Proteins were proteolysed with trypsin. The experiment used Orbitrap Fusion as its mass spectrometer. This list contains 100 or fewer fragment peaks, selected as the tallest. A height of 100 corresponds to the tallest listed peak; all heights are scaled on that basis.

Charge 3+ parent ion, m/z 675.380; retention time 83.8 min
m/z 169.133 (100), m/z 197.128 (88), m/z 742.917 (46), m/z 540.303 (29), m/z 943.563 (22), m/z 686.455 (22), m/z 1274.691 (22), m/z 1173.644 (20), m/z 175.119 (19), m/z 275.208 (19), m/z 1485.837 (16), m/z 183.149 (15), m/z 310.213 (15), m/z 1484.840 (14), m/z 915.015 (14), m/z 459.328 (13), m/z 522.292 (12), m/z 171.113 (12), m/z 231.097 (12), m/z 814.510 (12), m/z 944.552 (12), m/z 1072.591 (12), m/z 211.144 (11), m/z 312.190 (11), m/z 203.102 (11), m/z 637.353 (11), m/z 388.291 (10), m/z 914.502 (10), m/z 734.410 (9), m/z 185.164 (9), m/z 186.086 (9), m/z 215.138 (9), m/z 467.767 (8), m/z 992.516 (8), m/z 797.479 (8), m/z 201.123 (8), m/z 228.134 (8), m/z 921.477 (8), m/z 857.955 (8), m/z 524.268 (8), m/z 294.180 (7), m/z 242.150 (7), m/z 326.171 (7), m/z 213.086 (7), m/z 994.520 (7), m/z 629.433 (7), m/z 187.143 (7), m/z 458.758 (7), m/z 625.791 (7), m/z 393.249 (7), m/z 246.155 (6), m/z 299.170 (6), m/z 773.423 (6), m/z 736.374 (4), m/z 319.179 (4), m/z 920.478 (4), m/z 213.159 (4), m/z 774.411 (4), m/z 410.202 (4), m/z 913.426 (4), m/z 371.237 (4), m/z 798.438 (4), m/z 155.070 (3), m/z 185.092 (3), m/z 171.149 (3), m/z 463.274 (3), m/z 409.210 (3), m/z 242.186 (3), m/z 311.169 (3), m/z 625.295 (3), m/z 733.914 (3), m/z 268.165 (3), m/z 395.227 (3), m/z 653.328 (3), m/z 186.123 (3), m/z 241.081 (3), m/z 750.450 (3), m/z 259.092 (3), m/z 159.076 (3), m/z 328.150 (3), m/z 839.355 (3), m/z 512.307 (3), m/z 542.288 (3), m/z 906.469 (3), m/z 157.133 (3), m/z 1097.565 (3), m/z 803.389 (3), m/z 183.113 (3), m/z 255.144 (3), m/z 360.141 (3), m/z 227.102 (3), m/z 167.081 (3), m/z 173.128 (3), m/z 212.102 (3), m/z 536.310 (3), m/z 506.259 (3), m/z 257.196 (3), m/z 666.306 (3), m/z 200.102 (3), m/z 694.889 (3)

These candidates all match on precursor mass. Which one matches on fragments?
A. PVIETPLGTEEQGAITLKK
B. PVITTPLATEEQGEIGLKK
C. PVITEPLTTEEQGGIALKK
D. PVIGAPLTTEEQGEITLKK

Answer: C
Looking at matched b and y ions, we get 12 for A, 7 for B, 18 for C and 6 for D.

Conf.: 99%
Peaks accounted for: 275.208 -> y2; 388.291 -> y3; 459.328 -> y4; 629.433 -> y6; 686.455 -> y7; 814.510 -> y8; 943.563 -> y9; 1072.591 -> y10; 1173.644 -> y11; 1274.691 -> y12; 1484.840 -> y14; 742.917 -> y14²⁺; 857.955 -> y16²⁺; 914.502 -> y17²⁺; 197.128 -> b2; 310.213 -> b3; 540.303 -> b5; 637.353 -> b6; 257.196 -> y2-H2O; 797.479 -> y8-NH3; 463.274 -> y9-H2O²⁺; 733.914 -> y14-H2O²⁺; 734.410 -> y14-NH3²⁺; 798.438 -> y15-H2O²⁺; 393.249 -> b4-H2O; 522.292 -> b5-H2O; 169.133 -> a2; 512.307 -> a5; 171.113 -> int. GI; 183.149 -> int. PL-CO; 185.092 -> int. TT-H2O; 185.164 -> int. VI-CO; 186.086 -> int. QG; 187.143 -> int. IT-CO; 203.102 -> int. TT; 211.144 -> int. PL; 213.086 -> int. TE-H2O; 213.159 -> int. VI; 215.138 -> int. IT; 227.102 -> int. EP; 228.134 -> int. GGI; 231.097 -> int. TE; 241.081 -> int. EE-H2O; 242.150 -> int. GIA; 242.186 -> int. LK; 259.092 -> int. EE; 294.180 -> int. PLT-H2O; 299.170 -> int. GGIA; 312.190 -> int. PLT; 328.150 -> int. TEP; 360.141 -> int. TEE; 1485.837 -> y14 iso1